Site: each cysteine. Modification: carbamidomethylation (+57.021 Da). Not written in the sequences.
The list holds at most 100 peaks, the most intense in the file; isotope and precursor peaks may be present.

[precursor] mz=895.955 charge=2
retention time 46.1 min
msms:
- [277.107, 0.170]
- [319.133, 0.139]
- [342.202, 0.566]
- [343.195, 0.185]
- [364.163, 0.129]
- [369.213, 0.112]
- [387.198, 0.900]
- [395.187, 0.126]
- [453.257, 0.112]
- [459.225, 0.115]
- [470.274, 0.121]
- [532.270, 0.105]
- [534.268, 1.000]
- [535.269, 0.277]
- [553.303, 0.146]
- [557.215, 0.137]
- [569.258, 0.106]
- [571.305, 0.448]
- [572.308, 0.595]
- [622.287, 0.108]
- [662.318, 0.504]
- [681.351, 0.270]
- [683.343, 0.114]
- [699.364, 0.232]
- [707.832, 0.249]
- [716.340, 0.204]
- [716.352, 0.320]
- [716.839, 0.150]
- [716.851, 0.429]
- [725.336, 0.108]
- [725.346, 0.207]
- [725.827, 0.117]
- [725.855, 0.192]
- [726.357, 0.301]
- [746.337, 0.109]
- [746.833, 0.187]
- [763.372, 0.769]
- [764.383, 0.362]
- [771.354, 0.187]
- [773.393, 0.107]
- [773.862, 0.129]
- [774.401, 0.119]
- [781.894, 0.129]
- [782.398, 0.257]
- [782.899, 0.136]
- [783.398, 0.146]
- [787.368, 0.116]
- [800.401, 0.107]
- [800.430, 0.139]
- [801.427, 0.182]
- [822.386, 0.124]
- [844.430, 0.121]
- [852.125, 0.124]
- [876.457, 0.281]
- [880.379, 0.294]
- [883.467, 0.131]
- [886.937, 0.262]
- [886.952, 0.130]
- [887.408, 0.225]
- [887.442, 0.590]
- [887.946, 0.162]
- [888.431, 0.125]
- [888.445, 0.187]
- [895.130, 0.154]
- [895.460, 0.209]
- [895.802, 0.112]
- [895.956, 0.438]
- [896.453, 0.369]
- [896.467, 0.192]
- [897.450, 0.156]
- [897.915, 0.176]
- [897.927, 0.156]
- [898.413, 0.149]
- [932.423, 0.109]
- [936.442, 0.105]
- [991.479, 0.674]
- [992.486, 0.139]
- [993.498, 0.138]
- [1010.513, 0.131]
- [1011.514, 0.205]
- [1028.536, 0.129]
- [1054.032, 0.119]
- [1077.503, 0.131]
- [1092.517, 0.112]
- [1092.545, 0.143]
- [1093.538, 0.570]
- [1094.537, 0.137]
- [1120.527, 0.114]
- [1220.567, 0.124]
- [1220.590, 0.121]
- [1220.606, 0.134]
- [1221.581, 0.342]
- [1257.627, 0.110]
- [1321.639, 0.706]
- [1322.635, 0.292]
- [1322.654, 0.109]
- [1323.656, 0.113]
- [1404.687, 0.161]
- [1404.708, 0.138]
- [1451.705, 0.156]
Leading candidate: DLIQTQTDITQFPDR, confident, 99%
PTMs: none; Intensity explained: 52%; Protein: Ribonuclease FAU-1 (NEF87_004668, A0ABY6HXX9); Position in protein: 249-263; Protein's organism: Candidatus Lokiarchaeum; Precursor neutral mass: 1789.895 Da
Marked peaks:
534.268,y4
387.198,y3
763.372,y6
1321.639,y11
991.479,y8
887.442,precursor-NH3²⁺
342.202,b3
662.318,y5
571.305,b5
716.851,y12-NH3²⁺
716.352,y12-H2O²⁺
1322.635,y11+i
876.457,y7
535.269,y4+i
681.351,b6-H2O
886.937,precursor-H2O²⁺
782.398,b7-H2O
699.364,b6
725.346,y12²⁺
1011.514,b9-NH3
888.445,precursor-NH3²⁺+2i
343.195,int(IQT)
887.946,precursor-NH3²⁺+i
783.398,b7-H2O+i
553.303,b5-H2O
1092.545,y9
992.486,y8+i
993.498,y8+2i
1404.708,b12
1010.513,b9-H2O
781.894,y13²⁺
1028.536,b9
1220.590,y10
1323.656,y11+2i
1257.627,b11
746.337,y6-NH3
1322.654,y11+i
773.393,y13-NH3²⁺
800.401,b7

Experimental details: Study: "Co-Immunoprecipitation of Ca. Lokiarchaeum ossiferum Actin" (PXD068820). The sample under study is from Candidatus Lokiarchaeum ossiferum. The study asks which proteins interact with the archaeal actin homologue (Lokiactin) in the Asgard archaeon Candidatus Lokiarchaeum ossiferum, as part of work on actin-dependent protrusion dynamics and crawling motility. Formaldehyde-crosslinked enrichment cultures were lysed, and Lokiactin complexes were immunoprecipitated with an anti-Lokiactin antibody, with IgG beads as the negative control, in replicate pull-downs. Sample details: material: formaldehyde-crosslinked cell lysate; treatment: anti-Lokiactin antibody pull-down; extract: immunoprecipitation, on-bead digest. Digested with trypsin. Acquisition was done on timsTOF HT.